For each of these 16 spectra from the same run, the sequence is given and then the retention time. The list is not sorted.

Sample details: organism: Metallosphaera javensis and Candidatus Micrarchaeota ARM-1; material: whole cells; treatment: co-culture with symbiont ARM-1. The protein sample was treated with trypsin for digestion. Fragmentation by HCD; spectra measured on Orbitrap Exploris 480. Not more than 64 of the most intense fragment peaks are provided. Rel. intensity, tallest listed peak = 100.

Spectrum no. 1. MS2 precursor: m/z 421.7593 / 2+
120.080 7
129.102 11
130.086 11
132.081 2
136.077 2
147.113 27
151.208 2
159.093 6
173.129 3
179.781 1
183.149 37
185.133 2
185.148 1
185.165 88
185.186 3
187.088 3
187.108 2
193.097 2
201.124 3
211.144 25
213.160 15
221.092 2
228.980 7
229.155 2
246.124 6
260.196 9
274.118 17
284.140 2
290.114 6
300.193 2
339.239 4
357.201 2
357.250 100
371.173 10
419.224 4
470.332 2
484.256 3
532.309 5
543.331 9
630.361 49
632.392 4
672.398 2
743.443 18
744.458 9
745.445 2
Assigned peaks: 129.102: y1-18, 130.086: y1-17, 147.113: y1, 159.093: immonium W, 173.129: int. IS-28, 183.149: int. PI-28, 185.165: a2, 201.124: int. IS, 211.144: int. PI, 213.160: b2, 246.124: int. SW-28, 260.196: y2, 274.118: int. SW, 284.140: int. WP, 300.193: b3, 339.239: y3-18, 357.250: y3, 371.173: int. SWP, 484.256: int. ISWP, 543.331: y4, 630.361: y5, 743.443: y6
First choice: VISWPIK 99%
Eluted at 45.7 min

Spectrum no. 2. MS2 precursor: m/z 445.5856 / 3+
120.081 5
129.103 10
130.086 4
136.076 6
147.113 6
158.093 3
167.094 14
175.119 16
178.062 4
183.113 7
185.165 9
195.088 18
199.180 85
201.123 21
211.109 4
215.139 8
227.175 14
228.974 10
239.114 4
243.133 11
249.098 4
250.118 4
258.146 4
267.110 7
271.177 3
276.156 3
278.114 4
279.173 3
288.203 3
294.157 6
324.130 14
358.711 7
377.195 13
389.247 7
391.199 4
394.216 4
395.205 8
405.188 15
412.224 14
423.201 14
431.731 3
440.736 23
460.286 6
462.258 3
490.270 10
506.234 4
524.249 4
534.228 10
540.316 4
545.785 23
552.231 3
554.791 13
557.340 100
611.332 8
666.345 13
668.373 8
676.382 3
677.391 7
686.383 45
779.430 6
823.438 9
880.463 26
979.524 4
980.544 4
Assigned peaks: 158.093: y1-17, 167.094: int. GH-28, 175.119: y1, 195.088: int. GH, 199.180: a2, 215.139: int. TI, 227.175: b2, 239.114: int. HE-28, 243.133: int. IE, 249.098: int. HE-18, 267.110: int. HE, 271.177: y2-17, 279.173: y5^2, 288.203: y2, 294.157: int. VGH, 324.130: int. GHE, 389.247: y3, 412.224: y7^2, 423.201: int. EVGH, 431.731: y8-18^2, 440.736: y8^2, 460.286: y4, 490.270: y9^2, 540.316: y5-17, 545.785: y10-18^2, 554.791: y10^2, 557.340: y5, 611.332: y11^2, 668.373: y6-18, 686.383: y6, 823.438: y7, 880.463: y8, 979.524: y9
First choice: LIEVGHEPATIR 99%
Eluted at 30.4 min

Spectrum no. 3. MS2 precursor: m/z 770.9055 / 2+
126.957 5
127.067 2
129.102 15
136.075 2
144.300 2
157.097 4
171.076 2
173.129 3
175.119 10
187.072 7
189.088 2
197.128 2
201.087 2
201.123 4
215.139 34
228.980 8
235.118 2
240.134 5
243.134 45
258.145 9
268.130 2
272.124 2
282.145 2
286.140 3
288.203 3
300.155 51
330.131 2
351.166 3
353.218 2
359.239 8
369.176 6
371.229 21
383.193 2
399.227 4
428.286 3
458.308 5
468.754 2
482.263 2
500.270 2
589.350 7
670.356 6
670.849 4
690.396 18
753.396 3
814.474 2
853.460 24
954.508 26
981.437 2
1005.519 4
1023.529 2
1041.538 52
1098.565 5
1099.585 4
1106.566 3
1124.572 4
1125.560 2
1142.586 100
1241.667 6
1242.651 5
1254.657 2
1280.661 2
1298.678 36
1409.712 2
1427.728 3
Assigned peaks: 129.102: int. GV-28, 136.075: immonium Y, 157.097: int. GV, 171.076: int. TS-18, 173.129: int. VT-28, 175.119: y1, 187.072: int. EG, 189.088: int. TS, 201.123: int. VT, 215.139: a2, 240.134: int. GVT-18, 243.134: b2, 258.145: int. GVT, 268.130: int. EGV-18, 282.145: b3-18, 286.140: int. EGV, 288.203: y2, 300.155: b3, 359.239: y3, 371.229: a4, 399.227: b4, 458.308: y4, 468.754: y8-18^2, 482.263: b5-18, 500.270: b5, 589.350: y5, 690.396: y6, 853.460: y7, 954.508: y8, 1023.529: y9-18, 1041.538: y9, 1124.572: y10-18, 1125.560: y10-17, 1142.586: y10, 1280.661: y12-18, 1298.678: y12, 1409.712: y13-18, 1427.728: y13
First choice: LEGVTSTYTMVALR 99%
Eluted at 55.3 min

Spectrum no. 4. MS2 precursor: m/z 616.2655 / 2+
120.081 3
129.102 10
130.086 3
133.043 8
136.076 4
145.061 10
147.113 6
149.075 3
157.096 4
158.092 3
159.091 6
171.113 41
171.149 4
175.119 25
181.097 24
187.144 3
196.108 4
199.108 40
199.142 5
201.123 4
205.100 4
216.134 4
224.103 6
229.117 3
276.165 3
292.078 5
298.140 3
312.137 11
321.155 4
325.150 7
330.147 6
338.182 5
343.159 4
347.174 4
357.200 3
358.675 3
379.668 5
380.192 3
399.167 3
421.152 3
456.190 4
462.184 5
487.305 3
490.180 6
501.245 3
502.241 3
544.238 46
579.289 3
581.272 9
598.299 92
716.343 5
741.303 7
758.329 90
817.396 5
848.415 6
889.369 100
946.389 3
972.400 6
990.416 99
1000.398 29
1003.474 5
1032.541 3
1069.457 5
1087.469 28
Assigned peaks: 133.043: immonium C(cam), 136.076: immonium Y, 145.061: b2, 158.092: y1-17, 171.113: int. PT-28, 175.119: y1, 181.097: int. PT-18, 199.108: int. PT, 224.103: b3-18, 292.078: int. MC[+57.0215], 312.137: int. PTM-18, 321.155: y2-17, 325.150: b4-18, 330.147: int. PTM, 338.182: y2, 343.159: b4, 379.668: y5^2, 421.152: int. C[+57.0215]PY, 456.190: b5-18, 490.180: int. PTMC[+57.0215], 501.245: y3, 544.238: y8^2, 581.272: y4-17, 598.299: y4, 741.303: y5-17, 758.329: y5, 889.369: y6, 972.400: y7-18, 990.416: y7, 1069.457: y8-18, 1087.469: y8
First choice: GSPTMC[+57.0215]PYYR 99%
Eluted at 29.6 min

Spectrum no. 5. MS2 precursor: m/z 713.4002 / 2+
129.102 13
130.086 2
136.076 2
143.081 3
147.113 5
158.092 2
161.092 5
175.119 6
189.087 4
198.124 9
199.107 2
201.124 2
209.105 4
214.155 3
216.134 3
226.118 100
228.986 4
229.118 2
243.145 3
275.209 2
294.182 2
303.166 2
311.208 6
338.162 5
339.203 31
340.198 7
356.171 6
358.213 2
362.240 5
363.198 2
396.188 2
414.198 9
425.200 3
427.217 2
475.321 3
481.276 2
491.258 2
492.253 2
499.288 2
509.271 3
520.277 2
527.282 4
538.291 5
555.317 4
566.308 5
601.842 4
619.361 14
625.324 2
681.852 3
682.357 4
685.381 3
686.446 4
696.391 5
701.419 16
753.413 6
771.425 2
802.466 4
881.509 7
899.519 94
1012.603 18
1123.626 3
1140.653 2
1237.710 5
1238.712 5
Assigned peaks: 129.102: y1-18, 130.086: y1-17, 147.113: y1, 161.092: a2, 189.087: b2, 198.124: int. PQ-28, 199.107: int. TP, 201.124: int. IS, 216.134: int. SK, 226.118: int. PQ, 275.209: y2, 339.203: int. PQI, 362.240: y3, 396.188: b4-18, 414.198: b4, 425.200: int. PTPE, 427.217: int. PEIS, 475.321: y4, 499.288: a5, 509.271: b5-18, 527.282: b5, 555.317: int. PEISK, 619.361: y11^2, 701.419: y6, 802.466: y7, 881.509: y8-18, 899.519: y8, 1012.603: y9, 1123.626: y10-17, 1140.653: y10, 1237.710: y11, 1238.712: y11 13C
First choice: STPQIPTPEISKK 99%
Eluted at 31.2 min

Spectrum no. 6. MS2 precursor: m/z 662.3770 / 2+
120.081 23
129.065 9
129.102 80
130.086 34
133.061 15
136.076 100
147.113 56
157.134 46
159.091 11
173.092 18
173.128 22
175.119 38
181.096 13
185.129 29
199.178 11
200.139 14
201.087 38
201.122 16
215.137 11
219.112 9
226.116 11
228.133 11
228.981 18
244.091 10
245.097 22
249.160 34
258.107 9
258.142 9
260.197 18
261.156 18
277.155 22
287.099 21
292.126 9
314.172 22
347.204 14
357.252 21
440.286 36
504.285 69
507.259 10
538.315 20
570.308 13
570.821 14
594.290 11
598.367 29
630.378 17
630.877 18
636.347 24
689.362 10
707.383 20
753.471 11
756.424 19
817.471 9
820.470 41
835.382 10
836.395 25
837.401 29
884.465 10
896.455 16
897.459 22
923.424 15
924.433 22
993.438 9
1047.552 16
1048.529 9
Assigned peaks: 129.102: y1-18, 130.086: y1-17, 147.113: y1, 157.134: a2, 185.129: b2, 260.197: y2, 440.286: y4-64, 504.285: y4, 507.259: b6, 538.315: y11-64^2, 570.308: y11^2, 594.290: b7, 630.378: precursor-64^2, 630.877: precursor-64^2 13C, 689.362: b8-18, 707.383: b8, 817.471: y7, 820.470: b9
First choice: ALAGGHSLIPM[+15.9949]LK 99%
Eluted at 39.6 min

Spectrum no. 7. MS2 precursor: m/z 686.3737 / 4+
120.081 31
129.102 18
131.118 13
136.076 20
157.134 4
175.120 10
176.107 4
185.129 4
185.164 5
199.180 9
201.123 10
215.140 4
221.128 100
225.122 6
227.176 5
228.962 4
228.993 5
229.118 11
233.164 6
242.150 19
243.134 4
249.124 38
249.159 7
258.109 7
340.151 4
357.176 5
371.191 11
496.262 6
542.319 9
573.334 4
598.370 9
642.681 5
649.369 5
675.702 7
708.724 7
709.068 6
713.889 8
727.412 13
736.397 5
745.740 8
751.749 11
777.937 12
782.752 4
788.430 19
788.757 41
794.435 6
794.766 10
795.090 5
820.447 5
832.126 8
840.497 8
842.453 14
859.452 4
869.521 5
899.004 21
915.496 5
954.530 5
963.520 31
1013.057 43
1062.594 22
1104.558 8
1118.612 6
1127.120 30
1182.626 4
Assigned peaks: 120.081: immonium F, 136.076: immonium Y, 175.120: y1, 201.123: int. LS, 215.140: int. EL-28, 221.128: a2, 225.122: int. EL-18, 229.118: int. EV, 242.150: int. LQ, 243.134: int. EL, 249.124: b2, 258.109: int. QE, 357.176: int. QEV, 371.191: int. LQE, 542.319: y8^2, 642.681: y15^3, 649.369: y10^2, 675.702: y16^3, 708.724: y17^3, 713.889: y11^2, 751.749: y18^3, 777.937: y12^2, 794.435: y19^3, 794.766: y19^3 13C, 832.126: y20^3, 842.453: y13^2, 899.004: y14^2, 954.530: y15-18^2, 963.520: y15^2, 1013.057: y16^2, 1062.594: y17^2, 1118.612: y18-17^2, 1127.120: y18^2, 1182.626: y19-17^2
First choice: TFLQEVVELEKEVDRLYYLSLR 99%
Eluted at 78.0 min

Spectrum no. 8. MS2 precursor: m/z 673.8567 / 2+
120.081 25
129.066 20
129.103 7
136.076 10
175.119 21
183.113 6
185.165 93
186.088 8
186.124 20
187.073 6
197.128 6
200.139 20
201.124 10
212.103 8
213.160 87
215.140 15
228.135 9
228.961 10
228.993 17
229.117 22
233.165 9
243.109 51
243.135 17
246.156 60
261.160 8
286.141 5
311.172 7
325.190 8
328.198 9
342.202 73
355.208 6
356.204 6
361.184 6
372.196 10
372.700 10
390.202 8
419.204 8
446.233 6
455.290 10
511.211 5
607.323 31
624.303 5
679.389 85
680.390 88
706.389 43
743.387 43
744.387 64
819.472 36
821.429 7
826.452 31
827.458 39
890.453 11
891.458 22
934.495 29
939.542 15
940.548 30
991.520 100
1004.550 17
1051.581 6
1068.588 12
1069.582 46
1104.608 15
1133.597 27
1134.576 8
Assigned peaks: 120.081: immonium F, 129.066: b2, 175.119: y1, 243.109: b3, 246.156: y2, 286.141: int. LGD, 361.184: y3, 511.211: b6-17, 607.323: y5, 624.303: b7-17, 706.389: y6, 819.472: y7, 934.495: y8, 991.520: y9, 1104.608: y10
First choice: GANLGDIVFVDAR 99%
Eluted at 60.9 min

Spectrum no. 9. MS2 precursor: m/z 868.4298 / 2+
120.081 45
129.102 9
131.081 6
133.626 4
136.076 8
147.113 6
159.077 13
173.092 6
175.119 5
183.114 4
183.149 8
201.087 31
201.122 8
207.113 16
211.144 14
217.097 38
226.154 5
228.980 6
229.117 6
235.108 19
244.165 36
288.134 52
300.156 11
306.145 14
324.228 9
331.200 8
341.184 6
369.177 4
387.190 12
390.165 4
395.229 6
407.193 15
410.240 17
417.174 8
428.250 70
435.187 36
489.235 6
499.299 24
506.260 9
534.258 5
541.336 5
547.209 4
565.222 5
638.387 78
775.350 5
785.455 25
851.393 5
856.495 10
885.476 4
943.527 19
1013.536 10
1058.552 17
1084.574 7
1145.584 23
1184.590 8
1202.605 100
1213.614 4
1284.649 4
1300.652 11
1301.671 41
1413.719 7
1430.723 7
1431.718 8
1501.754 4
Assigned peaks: 120.081: immonium F, 129.102: y1-18, 131.081: int. SA-28, 147.113: y1, 159.077: int. SA, 173.092: int. AE-28, 183.149: int. PL-28, 201.087: int. AE, 201.122: int. EV-28, 207.113: a2, 211.144: int. PL, 217.097: b2-18, 226.154: y2-18, 229.117: int. EV, 235.108: b2, 244.165: y2, 288.134: b3-18, 300.156: int. AEV, 306.145: b3, 331.200: y3, 387.190: int. SAEV, 395.229: int. PLPS, 407.193: a4, 410.240: y4-18, 417.174: b4-18, 428.250: y4, 435.187: b4, 506.260: a5, 534.258: b5, 541.336: y5, 638.387: y6, 785.455: y7, 856.495: y8, 943.527: y9, 1058.552: y10, 1145.584: y11, 1184.590: y12-18, 1202.605: y12, 1284.649: y13-17, 1301.671: y13, 1430.723: y14, 1431.718: y14 13C, 1501.754: y15
First choice: FSAEVGSDSAFPLPSPK 99%
Eluted at 58.0 min

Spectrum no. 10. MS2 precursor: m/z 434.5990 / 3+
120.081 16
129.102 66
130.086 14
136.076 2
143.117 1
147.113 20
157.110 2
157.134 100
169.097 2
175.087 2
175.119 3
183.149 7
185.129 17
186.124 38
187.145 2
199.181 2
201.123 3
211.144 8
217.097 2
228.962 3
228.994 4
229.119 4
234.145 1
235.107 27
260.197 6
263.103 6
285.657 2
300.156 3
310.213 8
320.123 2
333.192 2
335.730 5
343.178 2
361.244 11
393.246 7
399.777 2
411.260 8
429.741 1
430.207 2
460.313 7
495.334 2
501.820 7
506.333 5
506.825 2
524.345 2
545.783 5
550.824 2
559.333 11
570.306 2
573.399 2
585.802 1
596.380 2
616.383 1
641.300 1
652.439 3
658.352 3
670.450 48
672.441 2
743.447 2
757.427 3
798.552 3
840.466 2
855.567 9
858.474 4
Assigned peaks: 120.081: immonium F, 129.102: y1-18, 130.086: y1-17, 147.113: y1, 157.134: a2, 183.149: int. PI-28, 185.129: b2, 186.124: int. GK, 201.123: int. TV, 211.144: int. PI, 229.119: int. ID, 235.107: int. DF-28, 263.103: int. DF, 300.156: b3, 320.123: int. DFG, 333.192: int. FGK, 335.730: y6^2, 399.777: y7^2, 460.313: y4, 501.820: y9^2, 524.345: int. PIITV, 550.824: y10-17^2, 559.333: y10^2, 573.399: y5, 652.439: y6-18, 670.450: y6, 798.552: y7, 855.567: y8
First choice: AIDFGKPIITVK 99%
Eluted at 46.3 min

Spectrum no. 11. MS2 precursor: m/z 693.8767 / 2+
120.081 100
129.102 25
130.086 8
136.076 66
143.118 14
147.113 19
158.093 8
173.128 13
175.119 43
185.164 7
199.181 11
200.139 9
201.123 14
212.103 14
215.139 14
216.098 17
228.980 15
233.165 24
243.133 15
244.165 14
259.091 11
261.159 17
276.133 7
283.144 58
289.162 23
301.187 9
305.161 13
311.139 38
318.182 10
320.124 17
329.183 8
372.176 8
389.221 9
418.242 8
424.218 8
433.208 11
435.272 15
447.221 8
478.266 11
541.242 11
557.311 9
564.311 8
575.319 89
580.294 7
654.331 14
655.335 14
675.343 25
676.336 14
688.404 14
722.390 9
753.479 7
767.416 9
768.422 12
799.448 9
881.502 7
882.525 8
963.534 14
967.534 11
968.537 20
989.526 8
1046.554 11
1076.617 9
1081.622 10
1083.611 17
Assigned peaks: 120.081: immonium F, 129.102: y1-18, 130.086: y1-17, 136.076: immonium Y, 147.113: y1, 233.165: int. LF-28, 261.159: int. LF, 276.133: int. FQ, 283.144: a2, 311.139: b2, 389.221: int. LFQ, 478.266: y4, 557.311: y5-18, 575.319: y5, 688.404: y6, 963.534: y8, 1076.617: y9
First choice: FYLFQLPPSFK 99%
Eluted at 74.4 min

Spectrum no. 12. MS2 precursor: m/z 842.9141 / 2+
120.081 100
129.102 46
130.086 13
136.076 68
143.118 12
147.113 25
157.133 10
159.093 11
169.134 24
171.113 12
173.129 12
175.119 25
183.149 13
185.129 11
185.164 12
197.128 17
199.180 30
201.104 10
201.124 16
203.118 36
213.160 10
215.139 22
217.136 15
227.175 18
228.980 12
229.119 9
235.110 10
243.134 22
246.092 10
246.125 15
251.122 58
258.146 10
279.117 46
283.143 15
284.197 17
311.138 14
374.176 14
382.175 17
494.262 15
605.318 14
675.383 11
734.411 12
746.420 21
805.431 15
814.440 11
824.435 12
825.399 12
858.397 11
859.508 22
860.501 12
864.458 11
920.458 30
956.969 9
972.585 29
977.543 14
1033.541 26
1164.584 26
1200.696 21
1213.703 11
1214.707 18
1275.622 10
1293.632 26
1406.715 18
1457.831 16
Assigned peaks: 120.081: immonium F, 129.102: y1-18, 130.086: y1-17, 147.113: y1, 251.122: a2, 258.146: y2-18, 279.117: b2, 374.176: int. MIE, 805.431: y7, 920.458: y8, 1033.541: y9, 1164.584: y10, 1275.622: y11-18, 1293.632: y11, 1406.715: y12
First choice: FMIEMIDTLSEVEK 99%
Eluted at 75.7 min

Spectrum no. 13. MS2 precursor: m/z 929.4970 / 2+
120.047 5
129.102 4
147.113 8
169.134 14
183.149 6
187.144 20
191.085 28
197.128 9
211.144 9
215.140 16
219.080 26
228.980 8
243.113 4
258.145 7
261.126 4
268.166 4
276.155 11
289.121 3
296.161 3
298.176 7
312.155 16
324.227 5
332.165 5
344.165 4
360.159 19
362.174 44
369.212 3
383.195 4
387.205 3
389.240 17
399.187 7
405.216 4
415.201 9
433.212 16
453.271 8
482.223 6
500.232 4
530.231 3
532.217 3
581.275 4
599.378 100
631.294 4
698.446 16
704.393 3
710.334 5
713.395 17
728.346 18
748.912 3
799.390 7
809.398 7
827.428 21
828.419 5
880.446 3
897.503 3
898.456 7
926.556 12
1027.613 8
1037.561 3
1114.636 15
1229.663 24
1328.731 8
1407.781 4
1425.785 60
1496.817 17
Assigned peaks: 129.102: y1-18, 147.113: y1, 183.149: int. PI-28, 187.144: a2, 191.085: int. M[+15.9949]A-28, 197.128: b2-18, 211.144: int. PI, 215.140: b2, 219.080: int. M[+15.9949]A, 258.145: y2-18, 261.126: int. LM[+15.9949], 268.166: int. APV, 276.155: y2, 298.176: b3-64, 312.155: int. PVD, 324.227: int. PII, 332.165: int. LM[+15.9949]A, 344.165: b3-18, 362.174: b3, 369.212: b4-64, 383.195: int. APVD, 389.240: y3, 399.187: int. PVDS, 405.216: a4, 415.201: b4-18, 433.212: b4, 453.271: int. PIIE, 500.232: int. PVDST, 599.378: y5, 698.446: y6, 704.393: y13-18^2, 713.395: y13^2, 748.912: y14^2, 897.503: precursor-64^2, 926.556: y8, 1027.613: y9, 1114.636: y10, 1229.663: y11, 1328.731: y12, 1407.781: y13-18, 1425.785: y13, 1496.817: y14
First choice: TLM[+15.9949]APVDSTVEVPIIEK 99%
Eluted at 61.3 min

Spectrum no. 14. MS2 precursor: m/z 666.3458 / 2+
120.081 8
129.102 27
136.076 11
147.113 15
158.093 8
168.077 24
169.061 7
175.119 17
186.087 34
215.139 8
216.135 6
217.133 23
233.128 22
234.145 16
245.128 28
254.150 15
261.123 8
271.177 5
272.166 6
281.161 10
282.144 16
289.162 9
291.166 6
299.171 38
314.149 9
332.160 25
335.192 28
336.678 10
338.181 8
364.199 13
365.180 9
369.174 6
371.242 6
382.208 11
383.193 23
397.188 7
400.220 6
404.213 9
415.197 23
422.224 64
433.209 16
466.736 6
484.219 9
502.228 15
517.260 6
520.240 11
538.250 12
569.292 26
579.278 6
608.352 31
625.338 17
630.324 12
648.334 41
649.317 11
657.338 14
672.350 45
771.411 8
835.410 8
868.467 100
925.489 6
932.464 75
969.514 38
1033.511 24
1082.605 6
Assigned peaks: 136.076: immonium Y, 158.093: a2, 168.077: b2-18, 169.061: b2-17, 175.119: y1, 186.087: b2, 271.177: a3, 281.161: b3-18, 282.144: b3-17, 299.171: b3, 336.678: y6^2, 371.242: y3, 382.208: b4-18, 383.193: b4-17, 400.220: b4, 415.197: int. PYPG, 466.736: y8^2, 517.260: y9^2, 608.352: y6-64, 657.338: precursor-18^2, 672.350: y6, 771.411: y7-64, 835.410: y7, 868.467: y8-64, 932.464: y8, 969.514: y9-64, 1033.511: y9, 1082.605: y10-64
First choice: QGITPYPGM[+15.9949]PVR 90%
Eluted at 33.4 min

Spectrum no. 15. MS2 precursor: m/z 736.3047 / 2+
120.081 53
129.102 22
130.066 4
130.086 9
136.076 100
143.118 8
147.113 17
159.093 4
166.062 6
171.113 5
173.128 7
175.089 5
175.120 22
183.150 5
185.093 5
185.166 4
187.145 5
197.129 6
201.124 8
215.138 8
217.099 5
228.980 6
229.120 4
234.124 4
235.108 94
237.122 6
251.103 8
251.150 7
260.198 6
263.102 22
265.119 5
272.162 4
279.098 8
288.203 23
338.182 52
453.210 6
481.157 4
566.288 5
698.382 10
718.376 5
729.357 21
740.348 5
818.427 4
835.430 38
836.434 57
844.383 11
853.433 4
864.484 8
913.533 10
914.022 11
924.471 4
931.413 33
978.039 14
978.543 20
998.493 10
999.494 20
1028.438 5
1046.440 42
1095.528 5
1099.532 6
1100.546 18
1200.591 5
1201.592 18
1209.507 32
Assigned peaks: 120.081: immonium F, 136.076: immonium Y, 175.120: y1, 201.124: int. ID-28, 229.120: int. ID, 235.108: a2, 251.103: int. YD-28, 263.102: b2, 279.098: int. YD, 338.182: y2, 453.210: y3, 481.157: int. YDSD, 566.288: y4, 729.357: y5, 844.383: y6, 931.413: y7, 1028.438: y8-18, 1046.440: y8, 1209.507: y9
First choice: DFYDSDYIDYR 99%
Eluted at 58.5 min

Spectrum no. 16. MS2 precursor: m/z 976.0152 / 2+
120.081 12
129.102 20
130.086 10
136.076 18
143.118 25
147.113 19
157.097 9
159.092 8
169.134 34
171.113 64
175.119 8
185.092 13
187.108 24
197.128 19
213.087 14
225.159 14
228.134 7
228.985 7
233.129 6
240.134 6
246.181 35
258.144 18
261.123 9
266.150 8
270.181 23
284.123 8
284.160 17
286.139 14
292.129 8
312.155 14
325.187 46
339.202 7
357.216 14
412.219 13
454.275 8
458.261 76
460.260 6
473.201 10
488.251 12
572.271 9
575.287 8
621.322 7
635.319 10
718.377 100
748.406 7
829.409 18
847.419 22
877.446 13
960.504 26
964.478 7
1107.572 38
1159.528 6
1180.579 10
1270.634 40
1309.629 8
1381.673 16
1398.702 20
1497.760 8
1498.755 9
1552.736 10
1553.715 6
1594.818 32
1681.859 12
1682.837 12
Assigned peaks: 120.081: immonium F, 129.102: y1-18, 130.086: y1-17, 136.076: immonium Y, 143.118: a2, 147.113: y1, 157.097: int. SP-28, 169.134: int. PV-28, 171.113: b2, 185.092: int. SP, 187.108: int. VS, 197.128: int. PV, 213.087: int. PD, 228.134: int. VQ, 233.129: int. PY-28, 240.134: int. AVS-18, 246.181: y2, 258.144: int. AVS, 261.123: int. PY, 266.150: int. VSP-18, 270.181: b3, 284.160: int. VSP, 292.129: int. QY, 312.155: int. PDV, 325.187: int. PVQ, 339.202: b4-18, 357.216: b4, 412.219: int. SPVQ, 458.261: y4, 473.201: int. PYPD, 488.251: int. PVQY, 572.271: int. PYPDV, 621.322: y5, 635.319: int. PVQYF, 718.377: y6, 748.406: int. PVQYFL, 829.409: y7-18, 847.419: y7, 960.504: y8, 1107.572: y9, 1270.634: y10, 1381.673: y11-17, 1398.702: y11, 1497.760: y12, 1498.755: y12 13C, 1594.818: y13, 1681.859: y14
First choice: VAVSPVQYFLEPYPDVK 99%
Eluted at 73.8 min